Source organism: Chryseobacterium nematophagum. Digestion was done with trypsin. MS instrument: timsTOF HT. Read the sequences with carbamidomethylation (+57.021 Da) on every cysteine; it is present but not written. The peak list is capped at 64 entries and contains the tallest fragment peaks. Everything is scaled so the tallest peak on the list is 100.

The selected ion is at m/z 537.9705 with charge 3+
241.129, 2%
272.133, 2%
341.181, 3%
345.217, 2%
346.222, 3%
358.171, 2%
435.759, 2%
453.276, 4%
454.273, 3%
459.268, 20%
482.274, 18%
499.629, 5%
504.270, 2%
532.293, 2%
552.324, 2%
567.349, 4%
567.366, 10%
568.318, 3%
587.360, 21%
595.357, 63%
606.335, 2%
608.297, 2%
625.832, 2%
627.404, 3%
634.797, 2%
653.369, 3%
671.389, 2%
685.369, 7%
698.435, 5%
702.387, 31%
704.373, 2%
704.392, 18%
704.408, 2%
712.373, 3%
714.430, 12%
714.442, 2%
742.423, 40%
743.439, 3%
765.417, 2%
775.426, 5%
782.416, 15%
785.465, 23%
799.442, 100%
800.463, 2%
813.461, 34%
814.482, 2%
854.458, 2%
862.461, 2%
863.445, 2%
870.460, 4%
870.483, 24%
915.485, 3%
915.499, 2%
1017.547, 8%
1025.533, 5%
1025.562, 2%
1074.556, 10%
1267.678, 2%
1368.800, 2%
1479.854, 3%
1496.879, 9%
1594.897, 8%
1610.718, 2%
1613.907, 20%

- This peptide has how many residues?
  A total of 14 residues.

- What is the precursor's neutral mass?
  Using (m/z − 1.00728) × 3, the mass is 1610.890 Da.

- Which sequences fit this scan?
  DRPIIFAPDKNLGR, 0.99

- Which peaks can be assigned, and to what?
  272.133: b2
341.181: internal-PDK
358.171: internal-DKN
459.268: y4
482.274: b4
499.629: y13³⁺
504.270: b9-H2O²⁺
532.293: p-NH3³⁺
568.318: b10-H2O²⁺
587.360: y5
595.357: b5
625.832: b11-NH3²⁺
685.369: y6-NH3
702.387: y6
714.430: a6
742.423: b6
782.416: y7-NH3
785.465: a7
799.442: y7
813.461: b7
870.483: y8
1017.547: y9
1025.533: b9
1267.678: b11
1479.854: y13-NH3
1496.879: y13